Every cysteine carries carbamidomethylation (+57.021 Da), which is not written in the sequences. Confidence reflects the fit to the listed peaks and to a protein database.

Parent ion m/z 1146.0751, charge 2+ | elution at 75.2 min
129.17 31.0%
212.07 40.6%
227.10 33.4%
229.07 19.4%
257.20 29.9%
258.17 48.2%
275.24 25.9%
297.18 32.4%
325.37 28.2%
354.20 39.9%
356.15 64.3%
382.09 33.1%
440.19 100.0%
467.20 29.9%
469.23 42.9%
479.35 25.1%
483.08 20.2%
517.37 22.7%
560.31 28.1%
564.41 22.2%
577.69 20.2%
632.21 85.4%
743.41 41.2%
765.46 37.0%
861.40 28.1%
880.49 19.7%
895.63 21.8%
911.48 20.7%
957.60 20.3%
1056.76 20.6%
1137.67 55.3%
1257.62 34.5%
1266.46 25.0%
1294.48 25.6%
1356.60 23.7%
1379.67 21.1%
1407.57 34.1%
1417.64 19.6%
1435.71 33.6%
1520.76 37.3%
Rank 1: LGPGGLDPVEVYESLPEELQK with a sodium ion in place of a proton (+21.982 Da); the site is not settled, 40%
Fragment annotation:
129.17 31.0% <y1-H2O>
212.07 40.6% <n/a>
227.10 33.4% <n/a>
229.07 19.4% <n/a>
257.20 29.9% <y2-H2O>
258.17 48.2% <y2-NH3>
275.24 25.9% <y2>
297.18 32.4% <a4>
325.37 28.2% <b4>
354.20 39.9% <a5>
356.15 64.3% <n/a>
382.09 33.1% <b5>
440.19 100.0% <n/a>
467.20 29.9% <a6>
469.23 42.9% <n/a>
479.35 25.1% <n/a>
483.08 20.2% <n/a>
517.37 22.7% <y4>
560.31 28.1% <n/a>
564.41 22.2% <n/a>
577.69 20.2% <n/a>
632.21 85.4% <n/a>
743.41 41.2% <y6>
765.46 37.0% <n/a>
861.40 28.1% <n/a>
880.49 19.7% <n/a>
895.63 21.8% <n/a>
911.48 20.7% <n/a>
957.60 20.3% <n/a>
1056.76 20.6% <n/a>
1137.67 55.3% <n/a>
1257.62 34.5% <y10>
1266.46 25.0% <n/a>
1294.48 25.6% <n/a>
1356.60 23.7% <y11>
1379.67 21.1% <n/a>
1407.57 34.1% <n/a>
1417.64 19.6% <b14-H2O>
1435.71 33.6% <b14>
1520.76 37.3% <n/a>

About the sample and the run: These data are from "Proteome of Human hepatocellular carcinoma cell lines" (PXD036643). The sample derives from Homo sapiens. Conditions of this sample: run type: fraction series; strain: HCCLM3; material: cultured cells; health: hepatocellular carcinoma; medium: DMEM with 10% fetal bovine serum; extract: whole-cell lysate tryptic peptides, high-pH reversed-phase fractionated; fraction: 4. Protease: trypsin. Instrument: Q Exactive HF, HCD. Fragment tolerance: 0.5 m/z.